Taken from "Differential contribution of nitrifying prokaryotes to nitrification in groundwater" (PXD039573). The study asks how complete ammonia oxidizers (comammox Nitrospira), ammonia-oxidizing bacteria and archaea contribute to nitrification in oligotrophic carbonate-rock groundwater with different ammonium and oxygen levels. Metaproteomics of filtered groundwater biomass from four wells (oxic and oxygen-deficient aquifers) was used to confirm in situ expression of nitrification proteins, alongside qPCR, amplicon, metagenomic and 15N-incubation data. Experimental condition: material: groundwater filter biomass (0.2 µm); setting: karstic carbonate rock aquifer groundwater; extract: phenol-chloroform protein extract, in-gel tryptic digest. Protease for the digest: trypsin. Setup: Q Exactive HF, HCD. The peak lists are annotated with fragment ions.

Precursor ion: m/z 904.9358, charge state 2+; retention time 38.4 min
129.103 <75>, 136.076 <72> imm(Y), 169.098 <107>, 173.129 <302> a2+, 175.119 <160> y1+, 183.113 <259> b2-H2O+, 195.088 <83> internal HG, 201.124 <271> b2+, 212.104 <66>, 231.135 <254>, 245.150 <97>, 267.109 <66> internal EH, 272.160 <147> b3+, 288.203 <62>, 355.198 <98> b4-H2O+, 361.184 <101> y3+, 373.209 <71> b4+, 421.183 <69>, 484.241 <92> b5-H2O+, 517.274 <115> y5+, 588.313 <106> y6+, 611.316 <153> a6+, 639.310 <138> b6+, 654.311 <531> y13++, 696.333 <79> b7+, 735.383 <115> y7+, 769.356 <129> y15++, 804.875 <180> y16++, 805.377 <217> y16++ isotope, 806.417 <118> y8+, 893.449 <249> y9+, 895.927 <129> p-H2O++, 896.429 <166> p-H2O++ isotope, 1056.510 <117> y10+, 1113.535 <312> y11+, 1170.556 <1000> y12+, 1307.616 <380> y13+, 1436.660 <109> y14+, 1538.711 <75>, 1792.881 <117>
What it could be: {"SIATEHGGYSAFAGVGER": "secure"}
Calculated monoisotopic mass: 1807.8489 Da | Error: +4.5 ppm | Cleavages seen: 14 of 17 | Neutral mass: 1807.857 Da